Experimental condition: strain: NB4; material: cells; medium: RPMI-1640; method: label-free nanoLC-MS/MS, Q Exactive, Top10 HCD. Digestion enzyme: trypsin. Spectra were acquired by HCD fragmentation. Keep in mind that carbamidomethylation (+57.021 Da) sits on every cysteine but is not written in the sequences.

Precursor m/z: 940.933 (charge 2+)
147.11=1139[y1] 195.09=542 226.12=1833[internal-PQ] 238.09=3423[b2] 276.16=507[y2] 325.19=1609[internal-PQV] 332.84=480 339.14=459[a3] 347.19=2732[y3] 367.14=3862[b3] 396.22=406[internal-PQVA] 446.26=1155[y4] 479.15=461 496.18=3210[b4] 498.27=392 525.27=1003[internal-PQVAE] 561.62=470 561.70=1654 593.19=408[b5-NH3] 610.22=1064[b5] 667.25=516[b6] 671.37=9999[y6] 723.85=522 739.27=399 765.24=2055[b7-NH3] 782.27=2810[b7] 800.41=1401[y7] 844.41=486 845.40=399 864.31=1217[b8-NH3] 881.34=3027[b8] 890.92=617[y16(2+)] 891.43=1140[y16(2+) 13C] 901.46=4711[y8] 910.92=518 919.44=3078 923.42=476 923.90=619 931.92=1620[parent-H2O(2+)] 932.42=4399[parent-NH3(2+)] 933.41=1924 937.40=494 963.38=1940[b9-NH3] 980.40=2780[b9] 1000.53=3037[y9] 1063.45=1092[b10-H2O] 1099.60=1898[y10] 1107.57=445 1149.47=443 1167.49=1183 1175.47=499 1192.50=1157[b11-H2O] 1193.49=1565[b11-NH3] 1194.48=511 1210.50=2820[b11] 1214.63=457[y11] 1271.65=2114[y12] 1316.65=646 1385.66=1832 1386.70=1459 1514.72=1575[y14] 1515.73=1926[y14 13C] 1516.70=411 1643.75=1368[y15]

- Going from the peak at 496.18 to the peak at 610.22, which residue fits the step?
  The two peaks differ by 114.04; this matches asparagine (N), residue mass 114.04.

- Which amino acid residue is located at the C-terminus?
  K, lysine.

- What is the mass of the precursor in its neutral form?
  Taking the proton mass 1.00728 off the m/z and then multiplying by 2 gives 1879.851 Da.

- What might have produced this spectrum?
  (carb)-GHEENGDVVTEPQVAEK
How sure: 99%
Close rivals: -

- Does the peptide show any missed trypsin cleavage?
  Count: 0.

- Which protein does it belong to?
  ATP-binding cassette sub-family F member 2 (ABCF2, Q9UG63), residues 26 to 42.

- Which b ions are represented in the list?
  b2, b3, b4, b5, b6, b7, b8, b9 and b11.